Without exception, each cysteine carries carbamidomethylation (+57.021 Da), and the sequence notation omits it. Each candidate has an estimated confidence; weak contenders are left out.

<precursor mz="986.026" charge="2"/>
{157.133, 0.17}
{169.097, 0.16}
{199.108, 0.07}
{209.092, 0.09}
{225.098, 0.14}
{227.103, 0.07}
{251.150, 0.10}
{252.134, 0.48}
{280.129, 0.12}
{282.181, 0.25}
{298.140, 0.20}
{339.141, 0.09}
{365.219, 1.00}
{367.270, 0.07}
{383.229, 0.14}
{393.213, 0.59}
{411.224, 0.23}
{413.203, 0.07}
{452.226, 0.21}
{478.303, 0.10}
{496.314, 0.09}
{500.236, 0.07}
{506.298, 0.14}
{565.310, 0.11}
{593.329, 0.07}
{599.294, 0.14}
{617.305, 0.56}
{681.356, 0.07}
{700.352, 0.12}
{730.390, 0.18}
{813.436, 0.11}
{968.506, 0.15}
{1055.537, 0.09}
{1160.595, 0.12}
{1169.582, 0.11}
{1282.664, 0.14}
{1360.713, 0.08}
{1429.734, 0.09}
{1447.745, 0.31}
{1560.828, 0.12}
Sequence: EPALISSLTETVIHSNLF - 0.99
Modifications: none; Calculated mass: 1970.0361 Da; Explained intensity: 59%; Bond coverage: 9 of 17; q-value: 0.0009; Precursor neutral mass: 1970.037 Da; Residues the ladder does not order: E1-P2, S7-L8, T9-V12, H14-S15, N16-F18
Assigned peaks: 169.097 int PA, 199.108 a2, 209.092 b2-18, 225.098 int HS, 227.103 b2, 251.150 int IH, 280.129 b3-18, 282.181 int PAL, 298.140 b3, 339.141 int HSN, 383.229 a4, 393.213 y3, 411.224 b4, 452.226 int IHSN, 506.298 b5-18, 593.329 b6-18, 599.294 y5-18, 617.305 y5, 730.390 y6, 1160.595 y10, 1360.713 y12, 1429.734 y13-18, 1447.745 y13, 1560.828 y14

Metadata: Sample: Caenorhabditis elegans. Sample details: strain: syp-4::ha(ie29); gfp::cosa-1(meIs8); genotype: HA-tagged SYP-4, GFP-tagged COSA-1; material: meiotic nuclei from germline; time: young adult (48 hours after L1); medium: peptone-enriched nematode growth medium with E. coli OP50; treatment: bait: anti-HA antibody (SYP-4::HA); extract: anti-HA immunoprecipitation, in-gel digestion. The peptides come from proteins digested with chymotrypsin.